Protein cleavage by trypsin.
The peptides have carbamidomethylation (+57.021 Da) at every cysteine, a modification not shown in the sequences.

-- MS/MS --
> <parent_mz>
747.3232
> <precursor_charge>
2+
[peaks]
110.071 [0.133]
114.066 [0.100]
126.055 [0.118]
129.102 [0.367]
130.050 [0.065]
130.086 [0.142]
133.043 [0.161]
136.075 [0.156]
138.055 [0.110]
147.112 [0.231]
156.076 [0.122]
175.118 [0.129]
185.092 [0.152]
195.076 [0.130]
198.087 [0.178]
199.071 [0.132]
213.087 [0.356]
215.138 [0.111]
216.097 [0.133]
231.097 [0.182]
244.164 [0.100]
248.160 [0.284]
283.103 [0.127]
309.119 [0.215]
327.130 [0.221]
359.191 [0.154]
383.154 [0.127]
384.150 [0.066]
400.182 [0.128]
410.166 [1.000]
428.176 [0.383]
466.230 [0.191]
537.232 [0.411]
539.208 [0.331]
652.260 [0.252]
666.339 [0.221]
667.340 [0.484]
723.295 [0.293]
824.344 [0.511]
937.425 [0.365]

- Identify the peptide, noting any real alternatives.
  (-17.03)-QTNTELTADCETK (99%)

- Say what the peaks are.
  - 129.102: y1-H2O
- 130.086: y1-NH3
- 133.043: immonium C(cam)
- 147.112: y1
- 185.092: a2
- 195.076: b2-H2O
- 198.087: TN-H2O internal
- 213.087: b2
- 215.138: LT internal
- 216.097: TN internal
- 231.097: TE internal
- 248.160: y2
- 309.119: b3-H2O
- 327.130: b3
- 359.191: y3-H2O
- 400.182: a4
- 410.166: b4-H2O
- 428.176: b4
- 537.232: y4
- 539.208: b5-H2O
- 652.260: y5
- 723.295: y6
- 824.344: y7
- 937.425: y8

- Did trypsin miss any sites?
  There are none.

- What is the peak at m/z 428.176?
  Identity of m/z 428.176: b4 - the first 4 residues (QTNT), charge 1+.